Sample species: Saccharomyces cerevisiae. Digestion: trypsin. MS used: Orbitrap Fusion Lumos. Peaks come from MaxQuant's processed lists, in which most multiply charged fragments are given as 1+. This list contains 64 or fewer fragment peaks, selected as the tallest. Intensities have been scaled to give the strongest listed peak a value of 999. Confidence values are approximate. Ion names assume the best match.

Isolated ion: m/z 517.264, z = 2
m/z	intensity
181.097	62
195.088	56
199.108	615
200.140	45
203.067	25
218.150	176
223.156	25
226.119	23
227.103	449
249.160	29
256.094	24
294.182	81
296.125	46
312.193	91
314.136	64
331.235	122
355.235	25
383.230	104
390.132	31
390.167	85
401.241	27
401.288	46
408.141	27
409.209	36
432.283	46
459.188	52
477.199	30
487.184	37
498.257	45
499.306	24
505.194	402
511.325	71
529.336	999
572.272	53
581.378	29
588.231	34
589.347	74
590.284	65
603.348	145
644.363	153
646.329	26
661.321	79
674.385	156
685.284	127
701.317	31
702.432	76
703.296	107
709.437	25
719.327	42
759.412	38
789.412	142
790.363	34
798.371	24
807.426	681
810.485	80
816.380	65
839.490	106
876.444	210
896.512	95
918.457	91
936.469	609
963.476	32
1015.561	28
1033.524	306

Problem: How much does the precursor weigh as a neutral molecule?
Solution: That works out to 1032.513 Da: (m/z − 1.00728) × 2.

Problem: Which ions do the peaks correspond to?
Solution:
218.150  y2+ +AK
331.235  y3+ +L
432.283  y4+ +T
529.336  y5+ +P
644.363  y6+ +D
807.426  y7+ +Y
936.469  y8+ +E
227.103  b2+ +PE
390.167  b3+ +Y
505.194  b4+ +D
703.296  b6+ +PT
816.380  b7+ +L
200.140  y2-H2O+
511.325  y5-H2O+
789.412  y7-H2O+
918.457  y8-H2O+
487.184  b4-H2O+
685.284  b6-H2O+
798.371  b7-H2O+
199.108  a2+
477.199  a4+
1033.524  parent+
294.182  int(PTL-H2O)
296.125  int(DPT-H2O)
312.193  int(PTL)
314.136  int(DPT)
383.230  int(PTLA)
390.132  int(EYD-H2O)
408.141  int(EYD)

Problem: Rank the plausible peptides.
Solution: PEYDPTLAK (99%)

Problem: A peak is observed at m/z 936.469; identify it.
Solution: m/z 936.469, ion y8+, the last 8 residues (EYDPTLAK), charge 1+.

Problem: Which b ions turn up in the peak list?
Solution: b2, b3, b4, b6 and b7.